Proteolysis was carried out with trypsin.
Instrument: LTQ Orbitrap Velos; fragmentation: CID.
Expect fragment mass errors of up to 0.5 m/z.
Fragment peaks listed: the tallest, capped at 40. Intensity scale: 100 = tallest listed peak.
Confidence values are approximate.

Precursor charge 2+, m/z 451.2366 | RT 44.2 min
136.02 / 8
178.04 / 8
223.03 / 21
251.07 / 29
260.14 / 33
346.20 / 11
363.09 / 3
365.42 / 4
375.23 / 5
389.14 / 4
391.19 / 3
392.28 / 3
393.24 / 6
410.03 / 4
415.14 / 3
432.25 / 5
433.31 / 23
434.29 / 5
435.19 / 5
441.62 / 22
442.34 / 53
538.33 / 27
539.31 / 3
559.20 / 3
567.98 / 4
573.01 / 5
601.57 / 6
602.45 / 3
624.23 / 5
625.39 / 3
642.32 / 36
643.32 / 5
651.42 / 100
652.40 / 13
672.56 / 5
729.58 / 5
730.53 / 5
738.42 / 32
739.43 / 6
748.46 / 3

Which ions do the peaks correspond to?
y(2)+ at 260.14, y(3)+ at 375.23, y(4)+ at 538.33, y(5)+ at 651.42, y(6)+ at 738.42, b(2)+ at 251.07, b(5)+ at 642.32, b(3)-H2O+ at 346.20, b(5)-H2O+ at 624.23, a(2)+ at 223.03, precursor-H2O++ at 442.34, y(4)+ iso1 at 539.31, b(5)+ iso1 at 643.32, y(5)+ iso1 at 652.40, y(6)+ iso1 at 739.43

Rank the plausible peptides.
YSLYDLK (99%)

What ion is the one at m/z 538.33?
Ion y(4)+ is the peak at m/z 538.33: the last 4 residues (YDLK), charge 1+.